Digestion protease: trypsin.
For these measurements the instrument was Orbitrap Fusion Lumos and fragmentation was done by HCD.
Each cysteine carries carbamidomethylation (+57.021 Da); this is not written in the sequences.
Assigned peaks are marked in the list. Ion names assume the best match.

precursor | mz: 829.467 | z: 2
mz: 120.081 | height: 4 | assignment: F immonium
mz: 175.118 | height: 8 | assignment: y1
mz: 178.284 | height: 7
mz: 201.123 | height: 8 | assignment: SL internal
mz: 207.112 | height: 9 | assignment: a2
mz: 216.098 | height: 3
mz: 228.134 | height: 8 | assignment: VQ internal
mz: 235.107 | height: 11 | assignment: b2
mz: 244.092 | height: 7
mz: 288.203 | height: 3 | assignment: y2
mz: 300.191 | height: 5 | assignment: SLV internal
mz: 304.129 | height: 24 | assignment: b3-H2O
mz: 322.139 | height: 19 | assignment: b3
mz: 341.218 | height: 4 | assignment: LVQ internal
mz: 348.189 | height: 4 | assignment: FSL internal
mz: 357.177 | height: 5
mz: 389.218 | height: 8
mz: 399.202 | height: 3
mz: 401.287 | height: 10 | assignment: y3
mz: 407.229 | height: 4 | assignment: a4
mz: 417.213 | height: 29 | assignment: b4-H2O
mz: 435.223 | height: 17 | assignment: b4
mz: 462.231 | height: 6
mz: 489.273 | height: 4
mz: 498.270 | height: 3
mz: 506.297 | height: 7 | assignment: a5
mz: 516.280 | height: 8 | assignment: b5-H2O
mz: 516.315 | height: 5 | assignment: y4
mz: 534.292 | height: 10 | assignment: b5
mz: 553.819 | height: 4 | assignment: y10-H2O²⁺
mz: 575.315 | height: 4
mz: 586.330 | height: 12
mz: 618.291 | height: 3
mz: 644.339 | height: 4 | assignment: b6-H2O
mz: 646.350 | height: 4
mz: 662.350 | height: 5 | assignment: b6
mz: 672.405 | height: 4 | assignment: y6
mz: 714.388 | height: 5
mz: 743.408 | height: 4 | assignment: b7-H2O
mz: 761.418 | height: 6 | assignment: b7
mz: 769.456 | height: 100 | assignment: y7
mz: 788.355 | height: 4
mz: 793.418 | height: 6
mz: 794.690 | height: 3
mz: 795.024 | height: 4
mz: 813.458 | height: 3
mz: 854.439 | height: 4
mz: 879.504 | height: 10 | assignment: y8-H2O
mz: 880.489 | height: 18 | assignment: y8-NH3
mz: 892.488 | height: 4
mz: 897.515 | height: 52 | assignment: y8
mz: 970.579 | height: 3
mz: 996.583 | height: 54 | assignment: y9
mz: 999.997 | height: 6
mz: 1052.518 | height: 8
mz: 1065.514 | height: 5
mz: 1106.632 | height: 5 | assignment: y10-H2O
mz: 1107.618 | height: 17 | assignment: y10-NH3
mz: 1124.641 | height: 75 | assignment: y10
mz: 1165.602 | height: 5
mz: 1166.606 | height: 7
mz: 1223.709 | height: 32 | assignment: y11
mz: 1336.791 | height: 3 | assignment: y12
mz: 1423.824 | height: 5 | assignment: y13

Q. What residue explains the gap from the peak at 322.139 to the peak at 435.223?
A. The gap comes to 113.084. The residue that fits is leucine or isoleucine (L/I), residue mass 113.084.

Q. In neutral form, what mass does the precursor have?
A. The value is 1656.919 Da, the product of (m/z − 1.00728) and 2.

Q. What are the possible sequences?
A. SFSLVQVQPGVDIIR
P(correct): 99%
Lower-ranked matches: nothing close

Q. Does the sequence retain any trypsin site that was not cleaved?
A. None present.